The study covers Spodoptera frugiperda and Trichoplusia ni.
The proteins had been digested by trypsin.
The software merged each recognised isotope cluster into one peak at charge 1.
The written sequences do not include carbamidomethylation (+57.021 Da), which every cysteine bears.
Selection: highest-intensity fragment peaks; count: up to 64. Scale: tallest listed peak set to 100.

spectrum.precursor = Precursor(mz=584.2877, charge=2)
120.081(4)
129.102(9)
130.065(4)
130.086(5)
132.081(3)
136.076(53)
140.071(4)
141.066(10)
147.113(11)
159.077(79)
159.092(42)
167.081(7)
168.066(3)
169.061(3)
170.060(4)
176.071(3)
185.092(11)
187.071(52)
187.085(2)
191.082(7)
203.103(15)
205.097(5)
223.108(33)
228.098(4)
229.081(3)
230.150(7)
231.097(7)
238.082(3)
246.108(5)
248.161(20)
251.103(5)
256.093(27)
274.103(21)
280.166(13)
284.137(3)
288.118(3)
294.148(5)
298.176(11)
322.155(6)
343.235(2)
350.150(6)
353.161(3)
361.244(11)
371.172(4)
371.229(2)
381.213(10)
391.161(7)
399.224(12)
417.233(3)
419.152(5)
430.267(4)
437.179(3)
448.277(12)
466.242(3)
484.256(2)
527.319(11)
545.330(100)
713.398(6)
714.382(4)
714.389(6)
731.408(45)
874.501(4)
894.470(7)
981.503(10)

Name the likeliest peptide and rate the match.
- DASYWPSLTK: 0.99

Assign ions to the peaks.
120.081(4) [?]
129.102(9) [y1-H2O]
130.065(4) [?]
130.086(5) [y1-NH3]
132.081(3) [?]
136.076(53) [Imm-Y]
140.071(4) [?]
141.066(10) [?]
147.113(11) [y1]
159.077(79) [a2]
159.092(42) [Imm-W]
167.081(7) [int. PS-H2O]
168.066(3) [?]
169.061(3) [b2-H2O]
170.060(4) [?]
176.071(3) [?]
185.092(11) [int. PS]
187.071(52) [b2]
187.085(2) [?]
191.082(7) [?]
203.103(15) [?]
205.097(5) [?]
223.108(33) [int. SY-CO]
228.098(4) [?]
229.081(3) [?]
230.150(7) [y2-H2O]
231.097(7) [?]
238.082(3) [?]
246.108(5) [a3]
248.161(20) [y2]
251.103(5) [int. SY]
256.093(27) [b3-H2O]
274.103(21) [b3]
280.166(13) [int. PSL-H2O]
284.137(3) [int. WP]
288.118(3) [?]
294.148(5) [?]
298.176(11) [int. PSL]
322.155(6) [int. YW-CO]
343.235(2) [y3-H2O]
350.150(6) [int. YW]
353.161(3) [int. WPS-H2O]
361.244(11) [y3]
371.172(4) [int. WPS]
371.229(2) [?]
381.213(10) [?]
391.161(7) [?]
399.224(12) [int. PSLT]
417.233(3) [?]
419.152(5) [b4-H2O]
430.267(4) [y4-H2O]
437.179(3) [int. SYW]
448.277(12) [y4]
466.242(3) [?]
484.256(2) [int. WPSL]
527.319(11) [y5-H2O]
545.330(100) [y5]
713.398(6) [y6-H2O]
714.382(4) [y6-NH3]
714.389(6) [?]
731.408(45) [y6]
874.501(4) [?]
894.470(7) [y7]
981.503(10) [y8]

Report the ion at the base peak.
The peak at m/z 545.330 is y5: the last 5 residues (PSLTK), charge 1+.